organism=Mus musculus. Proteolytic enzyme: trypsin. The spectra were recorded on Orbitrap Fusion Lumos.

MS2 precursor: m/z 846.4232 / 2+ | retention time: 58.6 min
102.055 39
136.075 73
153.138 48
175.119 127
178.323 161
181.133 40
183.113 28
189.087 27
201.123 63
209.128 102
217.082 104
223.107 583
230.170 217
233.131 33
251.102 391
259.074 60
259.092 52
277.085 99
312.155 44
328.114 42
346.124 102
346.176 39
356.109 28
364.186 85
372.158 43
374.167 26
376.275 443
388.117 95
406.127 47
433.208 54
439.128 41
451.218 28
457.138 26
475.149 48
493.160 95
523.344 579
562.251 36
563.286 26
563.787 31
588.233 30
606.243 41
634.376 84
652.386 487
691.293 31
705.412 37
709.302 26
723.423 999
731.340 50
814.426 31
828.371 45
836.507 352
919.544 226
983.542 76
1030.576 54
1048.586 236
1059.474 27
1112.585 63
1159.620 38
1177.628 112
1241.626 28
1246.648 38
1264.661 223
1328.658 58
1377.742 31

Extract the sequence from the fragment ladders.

The precursor, m/z 846.4232 with charge state 2+, has neutral mass 1690.832 Da.

The y series goes from the C-terminus, and its starting value is water plus a proton (19.018):
y1 376.275: +357.257 = K(+229.16)
y2 523.344: +147.069 = F
y3 652.386: +129.042 = E
y4 723.423: +71.037 = A
y5 836.507: +113.084 = L/I
y6 983.542: +147.035 = M(+15.99)
y7 1112.585: +129.043 = E
y8 1241.626: +129.041 = E
y9 1328.658: +87.032 = S
Last y -> MH+ (whole peptide): 363.18 = a gap that this step does not resolve

The b series is read from the N-terminus and starts from a proton (1.007):
b2 251.102: +250.095 = perhaps S + Y (order unknown)
b3 364.186: +113.084 = L/I
b4 451.218: +87.032 = S
b6 709.302: +258.084 = a gap consistent with E + E

These singly charged ions give only part of the sequence: [gap 250.095]LSEEM(+15.99)LAEFK(+229.16). Leu and Ile weigh the same, so both are written L.

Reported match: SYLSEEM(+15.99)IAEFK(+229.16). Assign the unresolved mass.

- SY: calculated 250.095, observed 250.095
Whole peptide: calculated 1690.833 Da, measured 1690.832.

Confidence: 99%
Interpreted peaks: 376.28: y1 +K(+229.16), 523.34: y2 +F, 652.39: y3 +E, 723.42: y4 +A, 836.51: y5 +I, 983.54: y6 +M(+15.99), 1112.59: y7 +E, 1241.63: y8 +E, 1328.66: y9 +S, 251.10: b2 +SY, 364.19: b3 +L, 451.22: b4 +S, 709.30: b6 +EE, 634.38: y3-H2O, 705.41: y4-H2O, 919.54: y6-CH4SO, 1048.59: y7-CH4SO, 1177.63: y8-CH4SO, 1264.66: y9-CH4SO, 1377.74: y10-CH4SO, 346.18: b3-H2O, 433.21: b4-H2O, 562.25: b5-H2O, 691.29: b6-H2O, 223.11: a2, 814.43: parent-CH4SO(2+), 183.11: int LS-H2O, 189.09: int SE-CO, 201.12: int LS, 217.08: int SE, 259.07: int EM(+15.99)-H2O, 259.09: int EE, 277.09: int EM(+15.99), 328.11: int SEE-H2O, 346.12: int SEE, 388.12: int EEM(+15.99)-H2O, 406.13: int EEM(+15.99), 493.16: int SEEM(+15.99), 102.06: Imm-E, 136.08: Imm-Y, 230.17: tag ion